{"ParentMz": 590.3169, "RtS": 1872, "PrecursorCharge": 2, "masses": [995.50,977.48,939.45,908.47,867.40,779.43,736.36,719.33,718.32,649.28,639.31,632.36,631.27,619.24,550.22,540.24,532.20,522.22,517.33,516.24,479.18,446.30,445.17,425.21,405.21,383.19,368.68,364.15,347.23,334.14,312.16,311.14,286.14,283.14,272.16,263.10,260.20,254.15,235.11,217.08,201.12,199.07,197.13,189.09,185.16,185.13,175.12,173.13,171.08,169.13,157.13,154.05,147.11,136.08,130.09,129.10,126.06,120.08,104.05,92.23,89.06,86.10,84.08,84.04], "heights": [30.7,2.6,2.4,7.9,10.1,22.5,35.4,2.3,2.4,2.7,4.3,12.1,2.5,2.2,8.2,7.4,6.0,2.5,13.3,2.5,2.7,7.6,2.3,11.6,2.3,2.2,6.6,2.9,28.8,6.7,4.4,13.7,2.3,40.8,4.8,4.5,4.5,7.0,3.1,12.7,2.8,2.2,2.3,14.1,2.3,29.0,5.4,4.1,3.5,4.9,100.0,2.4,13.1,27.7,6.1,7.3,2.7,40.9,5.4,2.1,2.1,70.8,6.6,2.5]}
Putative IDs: {"ALSEFDAVSLK": "confident, 99%"}
Modified residues: none; Calculated mass: 1178.6183 Da; Precursor error: +0.8 ppm; Explained intensity: 67%; Bond coverage: 9 of 10; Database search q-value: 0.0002; From protein: Hemolectin (Hml, Q9U5D0); Organism: Drosophila melanogaster; Neutral mass: 1178.619 Da
Identified fragments:
84.04	immonium E-H2O
84.08	immonium K-NH3
86.10	immonium L/I
120.08	immonium F
129.10	y1-H2O
130.09	y1-NH3
147.11	y1
157.13	a2
173.13	int. LS-CO
185.13	b2
189.09	int. SE-CO
199.07	int. SE-H2O
201.12	int. LS
217.08	int. SE
235.11	int. FD-CO
254.15	b3-H2O
260.20	y2
263.10	int. FD
272.16	b3
286.14	int. DAV
334.14	int. FDA
347.23	y3
364.15	int. SEF
383.19	b4-H2O
446.30	y4
479.18	int. SEFD
517.33	y5
632.36	y6
779.43	y7
908.47	y8
995.50	y9
Probably mixed in: FYMPVDYSR (2+, m/z 589.27): y1 175.12, b2 311.14, y3 425.21, y4 540.24, y5 639.31, y6 736.36, y7 867.40

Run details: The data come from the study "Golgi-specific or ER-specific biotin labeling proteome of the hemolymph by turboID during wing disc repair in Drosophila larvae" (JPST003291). Sample organism: Drosophila melanogaster. Sample details: material: larval hemolymph; genotype: fat body Mgat2-V5-TurboID (Golgi-targeted); treatment: wing disc ablation. The peptides result from digestion with trypsin. Precursors were fragmented using HCD; instrument: Q Exactive.